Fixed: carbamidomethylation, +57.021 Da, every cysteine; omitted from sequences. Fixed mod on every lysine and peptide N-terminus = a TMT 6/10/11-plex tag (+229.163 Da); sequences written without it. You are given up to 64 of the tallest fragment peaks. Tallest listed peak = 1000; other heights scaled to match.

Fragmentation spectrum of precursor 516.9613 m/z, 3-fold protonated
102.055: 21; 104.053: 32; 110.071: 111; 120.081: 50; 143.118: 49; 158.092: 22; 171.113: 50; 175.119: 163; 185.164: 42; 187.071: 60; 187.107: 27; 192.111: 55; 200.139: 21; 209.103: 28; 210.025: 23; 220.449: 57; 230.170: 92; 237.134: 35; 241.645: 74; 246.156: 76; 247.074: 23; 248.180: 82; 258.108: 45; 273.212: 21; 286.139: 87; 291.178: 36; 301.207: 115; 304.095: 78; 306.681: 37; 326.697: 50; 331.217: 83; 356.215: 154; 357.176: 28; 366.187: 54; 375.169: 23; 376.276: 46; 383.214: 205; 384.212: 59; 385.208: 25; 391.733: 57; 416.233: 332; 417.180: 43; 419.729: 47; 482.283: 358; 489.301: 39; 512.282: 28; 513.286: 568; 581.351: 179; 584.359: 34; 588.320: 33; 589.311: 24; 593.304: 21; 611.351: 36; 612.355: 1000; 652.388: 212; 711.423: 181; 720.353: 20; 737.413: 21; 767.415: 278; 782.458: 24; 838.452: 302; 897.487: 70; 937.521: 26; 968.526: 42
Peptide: APDVVADAVVHAR
Confidence: firm
Next best: none close
Theoretical neutral mass: 1547.8623 Da | Precursor error: -0.1 ppm | Share of listed intensity explained: 77% | Bond coverage: 11 of 12 | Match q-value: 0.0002 | Neutral mass: 1547.862 Da | Order not shown by the fragments: P2-D3
Peaks accounted for:
175.119	y1
246.156	y2
383.214	y3
192.111	y3++
482.283	y4
241.645	y4++
581.351	y5
291.178	y5++
652.388	y6
326.697	y6++
767.415	y7
384.212	y7++
838.452	y8
419.729	y8++
937.521	y9
301.207	b1
513.286	b3
612.355	b4
711.423	b5
782.458	b6
897.487	b7
968.526	b8
158.092	y1-NH3
366.187	y3-NH3
273.212	a1
584.359	a4
143.118	int VA-CO
171.113	int VA
187.071	int AD
209.103	int HA
237.134	int VH
258.108	int ADA
286.139	int VAD
357.176	int VADA
385.208	int DVVA
110.071	imm(H)
230.170	tag ion

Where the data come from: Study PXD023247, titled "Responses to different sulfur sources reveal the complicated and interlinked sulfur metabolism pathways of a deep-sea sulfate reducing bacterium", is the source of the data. Sampled organism(s): Oceanidesulfovibrio marinus. Conditions of this sample: run type: fraction series; strain: CS1; material: cells. For digestion, trypsin was used. Tandem mass spectra were obtained on Q Exactive Plus by means of HCD fragmentation.